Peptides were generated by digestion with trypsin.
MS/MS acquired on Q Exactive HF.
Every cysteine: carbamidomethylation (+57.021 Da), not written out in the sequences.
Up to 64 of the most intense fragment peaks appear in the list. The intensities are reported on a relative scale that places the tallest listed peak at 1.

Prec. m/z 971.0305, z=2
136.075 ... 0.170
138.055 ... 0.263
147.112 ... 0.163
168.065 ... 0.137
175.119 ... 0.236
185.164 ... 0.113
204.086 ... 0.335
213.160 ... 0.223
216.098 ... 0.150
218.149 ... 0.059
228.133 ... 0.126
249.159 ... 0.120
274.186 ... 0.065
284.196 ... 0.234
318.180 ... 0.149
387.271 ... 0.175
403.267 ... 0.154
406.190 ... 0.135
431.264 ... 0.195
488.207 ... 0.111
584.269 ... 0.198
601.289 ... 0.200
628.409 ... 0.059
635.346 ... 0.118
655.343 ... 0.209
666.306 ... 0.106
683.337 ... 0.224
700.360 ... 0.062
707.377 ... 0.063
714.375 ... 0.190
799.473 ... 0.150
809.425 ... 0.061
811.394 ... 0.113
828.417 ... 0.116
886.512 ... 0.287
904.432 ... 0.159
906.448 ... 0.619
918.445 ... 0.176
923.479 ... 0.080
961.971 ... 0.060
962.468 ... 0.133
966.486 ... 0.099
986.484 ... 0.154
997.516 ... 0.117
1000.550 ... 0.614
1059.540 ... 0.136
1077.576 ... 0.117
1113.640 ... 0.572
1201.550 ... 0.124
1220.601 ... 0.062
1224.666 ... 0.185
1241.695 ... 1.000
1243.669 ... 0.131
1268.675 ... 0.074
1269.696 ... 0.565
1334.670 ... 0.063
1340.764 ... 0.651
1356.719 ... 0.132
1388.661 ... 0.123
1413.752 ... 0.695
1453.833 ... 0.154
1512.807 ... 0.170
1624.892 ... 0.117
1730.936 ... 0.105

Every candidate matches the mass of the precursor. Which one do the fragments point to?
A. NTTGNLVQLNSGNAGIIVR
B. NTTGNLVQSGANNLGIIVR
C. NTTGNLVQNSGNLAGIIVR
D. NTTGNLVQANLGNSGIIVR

Option: A; peptide: NTTGNLVQLNSGNAGIIVR. Count the b and y ions that match: 17 for A, 13 for B, 14 for C and 13 for D.

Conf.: almost certain
Peak identities:
ion	m/z
y1	175.119
y2	274.186
y3	387.271
y6	628.409
y8	799.473
y9	886.512
y10	1000.550
y11	1113.640
y12	1241.695
y13	1340.764
y14	1453.833
y16	1624.892
b2	216.098
b5	488.207
b6	601.289
b7	700.360
b8	828.417
y12-NH3	1224.666
b6-NH3	584.269
b7-NH3	683.337
b8-NH3	811.394
b9-H2O	923.479
internal LV-CO	185.164
internal LV	213.160
internal NL	228.133
internal GII	284.196